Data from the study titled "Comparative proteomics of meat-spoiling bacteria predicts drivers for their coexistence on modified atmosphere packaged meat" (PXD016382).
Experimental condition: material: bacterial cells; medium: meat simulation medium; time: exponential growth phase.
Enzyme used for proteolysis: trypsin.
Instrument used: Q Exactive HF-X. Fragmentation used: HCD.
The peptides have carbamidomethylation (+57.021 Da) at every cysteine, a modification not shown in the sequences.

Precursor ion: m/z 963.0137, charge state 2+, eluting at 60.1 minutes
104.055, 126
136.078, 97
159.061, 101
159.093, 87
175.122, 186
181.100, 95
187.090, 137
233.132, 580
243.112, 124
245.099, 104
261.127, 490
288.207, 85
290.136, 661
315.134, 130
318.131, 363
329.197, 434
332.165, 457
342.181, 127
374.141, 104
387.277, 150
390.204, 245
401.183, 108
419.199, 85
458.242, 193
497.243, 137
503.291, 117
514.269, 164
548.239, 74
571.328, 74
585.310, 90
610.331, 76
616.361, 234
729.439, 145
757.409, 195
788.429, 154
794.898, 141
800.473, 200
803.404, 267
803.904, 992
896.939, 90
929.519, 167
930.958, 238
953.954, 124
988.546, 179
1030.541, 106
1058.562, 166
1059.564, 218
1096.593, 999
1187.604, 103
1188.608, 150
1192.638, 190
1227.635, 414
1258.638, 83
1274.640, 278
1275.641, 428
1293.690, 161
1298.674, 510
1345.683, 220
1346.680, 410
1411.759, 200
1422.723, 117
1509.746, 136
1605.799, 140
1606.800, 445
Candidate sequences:
- ISANQLAMPEIWIEPGR [0.99]
PTMs: none; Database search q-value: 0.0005; Precursor neutral mass: 1924.013 Da
Assignments:
104.055, 126 (immonium M)
136.078, 97 (?)
159.061, 101 (?)
159.093, 87 (immonium W)
175.122, 186 (y1)
181.100, 95 (?)
187.090, 137 (?)
233.132, 580 (?)
243.112, 124 (?)
245.099, 104 (?)
261.127, 490 (?)
288.207, 85 (?)
290.136, 661 (?)
315.134, 130 (?)
318.131, 363 (?)
329.197, 434 (y3)
332.165, 457 (?)
342.181, 127 (?)
374.141, 104 (?)
387.277, 150 (?)
390.204, 245 (?)
401.183, 108 (SANQ internal)
419.199, 85 (?)
458.242, 193 (y4)
497.243, 137 (b5-NH3)
503.291, 117 (?)
514.269, 164 (b5)
548.239, 74 (?)
571.328, 74 (y5)
585.310, 90 (?)
610.331, 76 (b6-NH3)
616.361, 234 (?)
729.439, 145 (?)
757.409, 195 (y6)
788.429, 154 (?)
794.898, 141 (?)
800.473, 200 (?)
803.404, 267 (?)
803.904, 992 (?)
896.939, 90 (?)
929.519, 167 (?)
930.958, 238 (?)
953.954, 124 (?)
988.546, 179 (?)
1030.541, 106 (?)
1058.562, 166 (?)
1059.564, 218 (?)
1096.593, 999 (y9)
1187.604, 103 (?)
1188.608, 150 (?)
1192.638, 190 (?)
1227.635, 414 (y10)
1258.638, 83 (?)
1274.640, 278 (?)
1275.641, 428 (?)
1293.690, 161 (?)
1298.674, 510 (y11)
1345.683, 220 (?)
1346.680, 410 (?)
1411.759, 200 (y12)
1422.723, 117 (?)
1509.746, 136 (?)
1605.799, 140 (?)
1606.800, 445 (?)
Probably mixed in: MWPYASEEEALNDVLR (2+, m/z 961.96): y2 288.207, b2 318.131, y3 387.277, y6 729.439, y7 800.473, y8 929.519, y9 1058.562, y10 1187.604, y11 1274.640, y12 1345.683, y14 1605.799